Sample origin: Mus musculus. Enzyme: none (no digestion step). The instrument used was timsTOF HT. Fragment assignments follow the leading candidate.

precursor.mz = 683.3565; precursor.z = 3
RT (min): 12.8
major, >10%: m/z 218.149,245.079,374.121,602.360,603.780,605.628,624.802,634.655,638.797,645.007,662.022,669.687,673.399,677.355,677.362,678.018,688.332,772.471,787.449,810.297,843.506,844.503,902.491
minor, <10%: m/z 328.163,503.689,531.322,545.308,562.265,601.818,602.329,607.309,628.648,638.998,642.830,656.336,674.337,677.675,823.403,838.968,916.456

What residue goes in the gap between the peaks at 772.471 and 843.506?
Difference 71.035, in line with alanine (A) (residue mass 71.037).

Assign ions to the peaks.
218.149	y2
531.322	y5
602.360	y6
673.399	y7
772.471	y8
843.506	y9
787.449	y15++
902.491	y17++
645.007	y18+++
245.079	b2
374.121	b3
638.797	b11++
688.332	b12++
823.403	b15++
662.022	prec-CH4SO+++
677.355	prec-H2O+++
677.675	prec-NH3+++
328.163	int AAQG

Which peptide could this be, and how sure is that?
DEETVRKAM[Oxidation]EAVAAQGKAK (secure)